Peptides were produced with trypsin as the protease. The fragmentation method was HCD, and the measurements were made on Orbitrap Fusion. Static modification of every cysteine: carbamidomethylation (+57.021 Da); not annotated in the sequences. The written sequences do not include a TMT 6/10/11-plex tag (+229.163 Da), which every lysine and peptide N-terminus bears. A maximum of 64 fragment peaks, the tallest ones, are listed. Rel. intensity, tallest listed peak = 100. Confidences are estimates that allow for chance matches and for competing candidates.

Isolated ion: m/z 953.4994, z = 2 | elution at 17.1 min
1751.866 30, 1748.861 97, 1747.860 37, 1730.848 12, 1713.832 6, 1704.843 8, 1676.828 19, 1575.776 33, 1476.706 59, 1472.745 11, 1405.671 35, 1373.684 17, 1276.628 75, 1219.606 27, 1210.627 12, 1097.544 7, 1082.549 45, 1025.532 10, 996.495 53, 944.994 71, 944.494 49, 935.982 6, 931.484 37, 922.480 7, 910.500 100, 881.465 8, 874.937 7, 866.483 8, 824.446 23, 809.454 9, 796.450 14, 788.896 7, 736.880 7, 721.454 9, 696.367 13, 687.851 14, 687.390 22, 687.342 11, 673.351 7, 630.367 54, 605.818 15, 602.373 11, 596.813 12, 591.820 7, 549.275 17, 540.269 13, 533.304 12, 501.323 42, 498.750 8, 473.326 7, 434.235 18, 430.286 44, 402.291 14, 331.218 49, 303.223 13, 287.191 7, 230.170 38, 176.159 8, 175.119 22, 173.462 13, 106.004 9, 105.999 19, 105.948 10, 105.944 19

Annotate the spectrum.
175.119 (y1), 230.170 (cleaved tag), 303.223 (a1), 331.218 (b1), 402.291 (a2), 430.286 (b2), 434.235 (y4), 473.326 (a3), 498.750 (b8^2), 501.323 (b3), 533.304 (y5), 540.269 (b9-H2O^2), 549.275 (b9^2), 596.813 (b10-H2O^2), 602.373 (a4), 605.818 (b10^2), 630.367 (b4), 687.342 (b11^2), 687.390 (b5), 696.367 (y6), 736.880 (b12^2), 796.450 (a6), 809.454 (y7), 824.446 (b6), 881.465 (b7), 910.500 (y8), 944.494 (p-H2O^2), 944.994 (p-H2O^2 M+1), 996.495 (b8), 1025.532 (y9), 1082.549 (y10), 1097.544 (b9), 1210.627 (b10), 1219.606 (y11), 1276.628 (y12), 1373.684 (b11), 1405.671 (y13), 1472.745 (b12), 1476.706 (y14), 1575.776 (y15)

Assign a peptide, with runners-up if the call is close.
TVAEGHGDTLYVGTTR (prob. 0.99)

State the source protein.
Echinoderm microtubule-associated protein-like 2 (EML2, O95834), residues 342 to 357.